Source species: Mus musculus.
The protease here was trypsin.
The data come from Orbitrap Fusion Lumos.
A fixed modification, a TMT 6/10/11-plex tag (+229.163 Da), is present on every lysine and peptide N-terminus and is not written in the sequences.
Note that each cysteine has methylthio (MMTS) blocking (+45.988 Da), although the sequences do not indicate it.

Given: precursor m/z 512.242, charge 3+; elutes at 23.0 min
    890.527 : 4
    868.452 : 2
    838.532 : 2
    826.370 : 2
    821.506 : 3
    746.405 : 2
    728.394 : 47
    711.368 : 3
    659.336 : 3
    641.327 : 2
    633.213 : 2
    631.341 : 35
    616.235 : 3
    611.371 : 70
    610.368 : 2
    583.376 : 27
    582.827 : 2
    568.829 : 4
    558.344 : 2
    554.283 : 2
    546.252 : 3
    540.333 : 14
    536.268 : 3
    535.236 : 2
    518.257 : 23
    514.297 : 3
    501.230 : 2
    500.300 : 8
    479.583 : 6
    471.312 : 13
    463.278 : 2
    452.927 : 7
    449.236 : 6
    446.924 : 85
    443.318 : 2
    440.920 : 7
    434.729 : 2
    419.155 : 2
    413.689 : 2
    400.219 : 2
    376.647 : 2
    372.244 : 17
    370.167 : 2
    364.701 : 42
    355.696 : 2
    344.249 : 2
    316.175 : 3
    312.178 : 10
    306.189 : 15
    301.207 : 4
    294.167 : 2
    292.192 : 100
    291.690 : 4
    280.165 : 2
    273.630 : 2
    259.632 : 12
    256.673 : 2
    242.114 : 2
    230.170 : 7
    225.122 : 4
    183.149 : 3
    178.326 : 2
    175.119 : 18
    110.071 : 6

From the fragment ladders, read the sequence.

Taking the precursor at m/z 512.242 with its charge of 3+, we get a neutral mass of 1533.704 Da.

y series (read from the C-terminus; start 19.018, water plus a proton):
y1 175.119: +156.101 = R
y2 312.178: +137.059 = H
y3 449.236: +137.058 = H
y4 616.235: +166.999 = S(+79.97)
y6 826.370: +210.135 = possibly L/I + P
Gap from the last y ion to MH+: 708.34 = a stretch of undetermined residues

b series, read from the N-terminus, starting from a proton (1.007):
b1 301.207: +300.200 = A with the terminal +229.16
b2 372.244: +71.037 = A
b3 471.312: +99.068 = V

The complement of y 826.370 lies 238.04 from b 471.312: a stretch of undetermined residues

Reading, N- to C-terminus: AAV(238.04 Da)(210.135 Da)S(ph)HHR (unresolved stretches are given as masses).

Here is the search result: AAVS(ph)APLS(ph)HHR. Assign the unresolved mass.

S(ph)A accounts for the 238.04 gap (calc. 238.035).
PL accounts for the 210.135 gap (calc. 210.137).
The whole peptide comes to 1533.706 Da, against 1533.704 measured.

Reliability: 99%
Assignments: 175.119 y1; 312.178 y2; 449.236 y3; 225.122 y3^2+; 616.235 y4; 826.370 y6; 413.689 y6^2+; 301.207 b1; 372.244 b2; 471.312 b3; 294.167 y2-18; 518.257 y4-98; 259.632 y4-98^2+; 631.341 y5-98; 316.175 y5-98^2+; 728.394 y6-98; 364.701 y6-98^2+; 400.219 y7-98^2+; 540.333 b4-98; 611.371 b5-98; 821.506 b7-98; 344.249 a2; 443.318 a3; 479.583 prec-98^3+; 110.071 imm H; 230.170 cleaved tag